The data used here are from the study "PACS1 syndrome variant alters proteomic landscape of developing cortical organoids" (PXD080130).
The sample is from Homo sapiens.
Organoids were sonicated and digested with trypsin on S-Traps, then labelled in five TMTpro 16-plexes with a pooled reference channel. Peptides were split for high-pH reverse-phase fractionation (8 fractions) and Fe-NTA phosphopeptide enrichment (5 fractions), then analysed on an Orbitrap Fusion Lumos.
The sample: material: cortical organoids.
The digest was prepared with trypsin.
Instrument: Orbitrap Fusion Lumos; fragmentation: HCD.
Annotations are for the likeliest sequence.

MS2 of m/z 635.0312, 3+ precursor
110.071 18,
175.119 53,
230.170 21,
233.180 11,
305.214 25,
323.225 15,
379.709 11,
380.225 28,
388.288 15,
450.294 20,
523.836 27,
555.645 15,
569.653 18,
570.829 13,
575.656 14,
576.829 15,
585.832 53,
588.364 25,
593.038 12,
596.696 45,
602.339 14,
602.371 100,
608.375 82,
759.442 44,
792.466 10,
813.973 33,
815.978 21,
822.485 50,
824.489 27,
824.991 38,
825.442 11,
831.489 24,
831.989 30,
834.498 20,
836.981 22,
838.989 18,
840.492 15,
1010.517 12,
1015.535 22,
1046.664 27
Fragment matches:
| m/z | ion |
|---|---|
| 175.12 | y1 |
| 1046.66 | y6 |
| 523.84 | y6^2+ |
| 759.44 | b4-98 |
| 380.23 | b4-98^2+ |
| 602.37 | p-98^3+ |
| 305.21 | intact tag |
Putative peptide: [TMTpro]-TRQS[Phospho]PQTLK[TMTpro]R [0.40]; alternatively [TMTpro]-T[Phospho]RQSPQTLK[TMTpro]R [0.20]; alternatively another sequence or form [0.40]
The site of the modification is ambiguous.